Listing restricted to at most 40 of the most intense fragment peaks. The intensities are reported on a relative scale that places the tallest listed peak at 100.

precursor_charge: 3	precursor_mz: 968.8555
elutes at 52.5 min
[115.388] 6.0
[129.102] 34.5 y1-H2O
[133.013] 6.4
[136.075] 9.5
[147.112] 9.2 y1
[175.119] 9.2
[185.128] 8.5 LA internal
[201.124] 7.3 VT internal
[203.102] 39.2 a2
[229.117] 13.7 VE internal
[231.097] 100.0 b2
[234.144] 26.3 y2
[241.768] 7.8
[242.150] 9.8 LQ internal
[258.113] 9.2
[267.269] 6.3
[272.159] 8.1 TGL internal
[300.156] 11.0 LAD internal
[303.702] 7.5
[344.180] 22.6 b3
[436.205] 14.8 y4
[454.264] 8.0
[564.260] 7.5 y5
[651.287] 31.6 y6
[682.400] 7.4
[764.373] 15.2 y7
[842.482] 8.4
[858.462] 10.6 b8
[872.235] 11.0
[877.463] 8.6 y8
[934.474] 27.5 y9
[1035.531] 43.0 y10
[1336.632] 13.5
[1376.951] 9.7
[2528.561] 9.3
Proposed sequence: TELADKVTKLQVELDSVTGLLSQSDSK
How sure: good, 90%
Molecular formula: C124H214N32O47
Intensity explained: 78%
From protein: Myosin-9 (Myh9, Q8VDD5)
Protein positions: 1269-1295

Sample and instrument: The sample analysed here came from Mus musculus. Neonatal mouse cardiomyocyte lysates were immunoprecipitated with an anti-NLRC5 antibody or control IgG to identify NLRC5-interacting proteins. Runs appear to come from two cell conditions, likely a negative control and NLRC5 overexpression. Proteins were digested with trypsin. The spectra come from Q Exactive HF, and fragmentation was by HCD.